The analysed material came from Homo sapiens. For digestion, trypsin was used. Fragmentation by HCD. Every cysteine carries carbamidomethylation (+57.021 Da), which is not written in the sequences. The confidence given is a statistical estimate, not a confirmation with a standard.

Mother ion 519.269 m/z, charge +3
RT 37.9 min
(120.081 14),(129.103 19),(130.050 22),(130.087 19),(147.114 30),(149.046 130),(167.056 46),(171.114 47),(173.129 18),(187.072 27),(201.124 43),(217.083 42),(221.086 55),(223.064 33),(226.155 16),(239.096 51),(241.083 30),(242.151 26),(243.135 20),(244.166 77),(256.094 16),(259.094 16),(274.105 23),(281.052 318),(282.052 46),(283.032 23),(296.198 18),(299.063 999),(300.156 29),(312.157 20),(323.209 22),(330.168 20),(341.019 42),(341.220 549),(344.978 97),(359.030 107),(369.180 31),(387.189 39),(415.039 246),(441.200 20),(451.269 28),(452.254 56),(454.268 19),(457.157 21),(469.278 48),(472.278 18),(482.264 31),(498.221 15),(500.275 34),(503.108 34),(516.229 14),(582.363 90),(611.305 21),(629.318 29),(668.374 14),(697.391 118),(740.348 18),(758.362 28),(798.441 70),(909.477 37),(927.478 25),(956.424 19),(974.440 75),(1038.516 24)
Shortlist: {"LGESLEETDLQPPK": "firm, 99%"}
Modified residues: none; Explained intensity: 40%; Bonds covered: 12 of 13; Protein match: Sterile alpha motif domain-containing protein 15 (SAMD15, Q9P1V8); Neutral mass: 1554.785 Da; Stretches of unproven order: L1-G2
Annotated peaks:
- 129.103: y1-H2O
- 130.087: y1-NH3
- 147.114: y1
- 171.114: b2
- 226.155: y2-H2O
- 244.166: y2
- 256.094: internal GES-H2O
- 274.105: internal GES
- 300.156: b3
- 312.157: internal ESL-H2O
- 323.209: y3-H2O
- 330.168: internal ESL
- 341.220: y3
- 369.180: b4-H2O
- 387.189: b4
- 451.269: y4-H2O
- 452.254: y4-NH3
- 469.278: y4
- 472.278: a5
- 482.264: b5-H2O
- 500.275: b5
- 582.363: y5
- 611.305: b6-H2O
- 629.318: b6
- 697.391: y6
- 740.348: b7-H2O
- 758.362: b7
- 798.441: y7
- 909.477: y8-H2O
- 927.478: y8
- 956.424: b9-H2O
- 974.440: b9
- 1038.516: y9-H2O